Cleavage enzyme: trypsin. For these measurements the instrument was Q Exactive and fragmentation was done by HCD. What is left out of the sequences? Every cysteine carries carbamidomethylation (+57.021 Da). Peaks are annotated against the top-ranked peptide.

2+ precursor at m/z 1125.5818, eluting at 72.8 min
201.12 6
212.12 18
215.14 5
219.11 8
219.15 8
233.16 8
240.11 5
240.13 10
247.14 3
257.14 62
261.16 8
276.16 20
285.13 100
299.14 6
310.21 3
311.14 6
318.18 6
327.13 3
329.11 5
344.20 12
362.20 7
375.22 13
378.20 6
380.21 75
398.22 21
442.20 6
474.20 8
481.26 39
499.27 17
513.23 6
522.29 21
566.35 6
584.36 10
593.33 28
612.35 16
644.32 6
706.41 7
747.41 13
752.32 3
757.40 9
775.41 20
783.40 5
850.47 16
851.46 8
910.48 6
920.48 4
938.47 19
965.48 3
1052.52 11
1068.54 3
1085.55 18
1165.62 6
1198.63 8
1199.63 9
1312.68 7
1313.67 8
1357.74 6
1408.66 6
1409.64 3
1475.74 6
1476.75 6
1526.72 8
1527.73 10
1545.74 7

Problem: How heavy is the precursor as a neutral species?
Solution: 2249.149 Da; that is (m/z − 1.00728) times 2.

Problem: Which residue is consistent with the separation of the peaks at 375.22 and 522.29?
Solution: Between the peaks lies a gap of 147.07, matching phenylalanine (F), for which the residue mass is 147.07.

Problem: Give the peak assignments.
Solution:
y2 +EK 276.16
y3 +V 375.22
y4 +F 522.29
y5 +A 593.33
y6 +I 706.41
y8 +GS 850.47
y10 +SD 1052.52
y11 +L 1165.62
y12 +F 1312.68
y13 +Y 1475.74
b2 +HF 285.13
b3 +L 398.22
b4 +T 499.27
b5 +L 612.35
b6 +Y 775.41
b7 +Y 938.47
b8 +F 1085.55
b9 +L 1198.63
b3-H2O 380.21
b4-H2O 481.26
b6-H2O 757.40
b13-H2O 1526.72
a2 257.14
a5 584.36
a7 910.48
int LS 201.12
int LT 215.14
int AF 219.11
int FV-CO 219.15
int FL-CO 233.16
int FV 247.14
int FL 261.16
int YY-CO 299.14
int YF 311.14
int AFV 318.18
int YY 327.13
int TLY 378.20
int YYF 474.20
b9 isotope 1199.63
y12 isotope 1313.67
y13 isotope 1476.75
b13-H2O isotope 1527.73

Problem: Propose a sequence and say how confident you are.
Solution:
#1 HFLTLYYFLSDGSIAFVEK (99%)

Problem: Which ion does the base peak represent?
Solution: The peak at m/z 285.13 comes from b2, that is, the first 2 residues (HF), charge 1+.

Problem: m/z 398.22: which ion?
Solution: The peak at m/z 398.22 is b3: the first 3 residues (HFL), charge 1+.

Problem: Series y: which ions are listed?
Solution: y2, y3, y4, y5, y6, y8, y10, y11, y12 and y13.

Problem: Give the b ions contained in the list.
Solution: b2, b3, b4, b5, b6, b7, b8 and b9.